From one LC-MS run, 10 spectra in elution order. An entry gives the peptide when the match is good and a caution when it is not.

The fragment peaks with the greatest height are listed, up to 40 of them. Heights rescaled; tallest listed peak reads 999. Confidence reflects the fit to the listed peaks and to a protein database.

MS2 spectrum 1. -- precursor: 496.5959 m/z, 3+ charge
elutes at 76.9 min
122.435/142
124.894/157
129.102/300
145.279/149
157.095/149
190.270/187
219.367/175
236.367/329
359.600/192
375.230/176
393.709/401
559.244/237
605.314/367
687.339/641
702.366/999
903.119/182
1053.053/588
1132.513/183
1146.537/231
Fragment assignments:
- 393.71: b7²⁺
- 559.24: b5
- 605.31: y4
- 687.34: b6
- 702.37: y5
Candidate: SAREDKVPWFPR
Certainty: very likely
Chemical formula: C68H102N20O18
Matched intensity: 46%
Backbone bonds with an ion: 4 of 11
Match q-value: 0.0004
Observed mass: 1486.766 Da

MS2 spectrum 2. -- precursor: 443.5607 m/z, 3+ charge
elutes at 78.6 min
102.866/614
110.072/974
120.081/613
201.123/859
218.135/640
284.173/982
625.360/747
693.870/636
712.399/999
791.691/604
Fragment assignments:
- 110.07: immonium H
- 201.12: a2
- 284.17: y2
- 625.36: y5
- 712.40: y6
Candidate: VESSDVSDLLHK
Certainty: likely
Observed mass: 1327.660 Da

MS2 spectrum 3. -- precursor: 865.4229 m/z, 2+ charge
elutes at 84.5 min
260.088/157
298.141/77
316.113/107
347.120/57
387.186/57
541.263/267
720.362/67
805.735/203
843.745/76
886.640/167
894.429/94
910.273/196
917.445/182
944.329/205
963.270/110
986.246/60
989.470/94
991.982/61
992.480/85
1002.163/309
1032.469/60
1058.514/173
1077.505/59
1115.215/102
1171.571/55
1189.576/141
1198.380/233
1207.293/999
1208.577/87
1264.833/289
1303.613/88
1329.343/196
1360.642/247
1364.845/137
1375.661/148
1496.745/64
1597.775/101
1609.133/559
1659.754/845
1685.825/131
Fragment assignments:
- 387.19: y4
- 541.26: y6
- 917.45: y10-H2O
- 989.47: b10
- 1171.57: b12-H2O
- 1189.58: b12
- 1303.61: y14
Candidate: LSPEPEAAHGSIPGPGVD
Certainty: toss-up
Observed mass: 1728.831 Da

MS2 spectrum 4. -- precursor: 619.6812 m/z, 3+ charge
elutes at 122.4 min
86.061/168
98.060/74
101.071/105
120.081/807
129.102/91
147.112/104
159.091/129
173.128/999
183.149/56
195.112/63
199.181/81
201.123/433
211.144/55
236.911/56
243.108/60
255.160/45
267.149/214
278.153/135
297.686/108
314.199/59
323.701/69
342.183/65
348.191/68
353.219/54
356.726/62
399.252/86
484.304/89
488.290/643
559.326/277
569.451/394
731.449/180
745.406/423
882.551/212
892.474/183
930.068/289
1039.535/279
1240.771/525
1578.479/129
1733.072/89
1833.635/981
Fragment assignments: -
Candidate: unidentified
Observed mass: 1856.022 Da
Part of the spectrum fits: TVFFWAPIMK/2 at m/z 620.33, with y1 147.11, b2 201.12, y2 278.15, b3 348.19, y4 488.29, y5 559.33, y6 745.41, y7 892.47

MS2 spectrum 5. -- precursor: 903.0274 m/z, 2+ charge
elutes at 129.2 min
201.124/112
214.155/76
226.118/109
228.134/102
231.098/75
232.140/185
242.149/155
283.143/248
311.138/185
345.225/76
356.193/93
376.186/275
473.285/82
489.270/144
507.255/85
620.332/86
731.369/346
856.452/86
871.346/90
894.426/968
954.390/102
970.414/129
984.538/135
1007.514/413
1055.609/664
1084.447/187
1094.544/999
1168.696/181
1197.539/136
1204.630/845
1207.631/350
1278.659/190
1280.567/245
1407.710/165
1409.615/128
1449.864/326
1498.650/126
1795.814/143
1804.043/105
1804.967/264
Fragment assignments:
- 214.16: a2
- 242.15: b2
- 356.19: b3
- 507.26: b5-NH3
- 620.33: b6-NH3
- 1055.61: y9
- 1168.70: y10
- 1449.86: y13
Candidate: QLNPALIPTLQELLNK
Certainty: very likely
Chemical formula: C82H141N21O24
Matched intensity: 18%
Backbone bonds with an ion: 4 of 15
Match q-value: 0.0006
Observed mass: 1804.040 Da
Looks chimeric with: YFTQGNC[Carbamidomethyl]VNLTEALSLYEEQLGR/3 at m/z 902.43, with y2 232.14, b2 311.14, y3 345.23, y4 473.29, y6 731.37, b7 871.35, y7 894.43, b8 970.41, y8 1007.51, b9 1084.45, y9 1094.54, b10 1197.54, y10 1207.63, y12 1407.71

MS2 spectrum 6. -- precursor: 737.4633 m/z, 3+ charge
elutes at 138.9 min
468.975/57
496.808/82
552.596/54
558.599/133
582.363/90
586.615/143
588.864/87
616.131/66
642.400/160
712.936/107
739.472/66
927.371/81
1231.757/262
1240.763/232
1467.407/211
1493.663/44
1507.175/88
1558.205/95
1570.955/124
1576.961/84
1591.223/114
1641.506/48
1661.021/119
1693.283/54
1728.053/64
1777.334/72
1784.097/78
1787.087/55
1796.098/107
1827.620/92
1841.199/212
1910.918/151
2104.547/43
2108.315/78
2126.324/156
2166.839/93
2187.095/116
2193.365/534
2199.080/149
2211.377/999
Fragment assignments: -
Candidate: unidentified
Observed mass: 2209.368 Da

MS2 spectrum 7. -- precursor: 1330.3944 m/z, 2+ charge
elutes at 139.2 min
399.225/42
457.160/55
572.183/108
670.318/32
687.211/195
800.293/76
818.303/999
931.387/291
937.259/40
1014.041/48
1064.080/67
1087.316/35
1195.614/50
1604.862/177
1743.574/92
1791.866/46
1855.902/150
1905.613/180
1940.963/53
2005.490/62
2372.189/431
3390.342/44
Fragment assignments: -
Candidate: none found
Observed mass: 2658.774 Da

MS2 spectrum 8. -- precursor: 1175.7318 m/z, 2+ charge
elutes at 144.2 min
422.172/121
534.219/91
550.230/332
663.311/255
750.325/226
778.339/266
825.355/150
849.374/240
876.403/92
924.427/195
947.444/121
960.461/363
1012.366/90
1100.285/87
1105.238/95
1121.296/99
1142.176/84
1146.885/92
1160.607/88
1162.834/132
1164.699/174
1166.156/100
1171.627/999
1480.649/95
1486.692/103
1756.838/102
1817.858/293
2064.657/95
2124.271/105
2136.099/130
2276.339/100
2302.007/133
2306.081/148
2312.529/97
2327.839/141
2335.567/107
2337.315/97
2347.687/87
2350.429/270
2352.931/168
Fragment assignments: -
Candidate: unassigned
Observed mass: 2349.449 Da

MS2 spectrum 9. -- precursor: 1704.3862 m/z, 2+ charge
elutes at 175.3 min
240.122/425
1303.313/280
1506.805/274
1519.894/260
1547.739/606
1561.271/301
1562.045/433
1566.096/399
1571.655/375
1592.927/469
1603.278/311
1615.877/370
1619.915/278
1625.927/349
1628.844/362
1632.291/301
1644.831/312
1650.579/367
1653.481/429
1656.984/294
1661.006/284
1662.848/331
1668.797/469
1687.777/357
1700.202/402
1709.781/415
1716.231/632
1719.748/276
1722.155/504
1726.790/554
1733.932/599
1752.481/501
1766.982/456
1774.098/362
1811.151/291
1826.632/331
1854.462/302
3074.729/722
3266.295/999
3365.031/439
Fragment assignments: -
Candidate: no reliable match
Observed mass: 3406.758 Da

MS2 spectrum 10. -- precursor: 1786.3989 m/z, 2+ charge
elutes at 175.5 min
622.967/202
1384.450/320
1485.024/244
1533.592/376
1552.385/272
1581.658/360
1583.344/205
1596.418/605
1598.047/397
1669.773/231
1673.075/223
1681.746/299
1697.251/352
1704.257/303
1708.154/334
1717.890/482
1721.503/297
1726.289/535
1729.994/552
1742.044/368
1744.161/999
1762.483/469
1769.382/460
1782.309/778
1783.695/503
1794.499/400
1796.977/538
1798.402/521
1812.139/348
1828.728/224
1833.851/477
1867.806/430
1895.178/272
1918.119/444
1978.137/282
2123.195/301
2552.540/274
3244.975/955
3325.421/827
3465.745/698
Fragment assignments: -
Candidate: no reliable match
Observed mass: 3570.783 Da

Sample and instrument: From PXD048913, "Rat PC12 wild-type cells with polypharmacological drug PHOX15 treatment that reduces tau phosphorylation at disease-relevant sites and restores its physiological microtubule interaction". Sample species: Rattus norvegicus. NGF-differentiated PC12 cells were lysed in 8 M urea, reduced, alkylated and digested with trypsin/Lys-C; phosphopeptides were enriched with TiO2. Nano-LC on a PepMap C18 column, 180 min gradient, Q Exactive, label-free quantification. The proteins had been digested by trypsin. Source instrument: Q Exactive.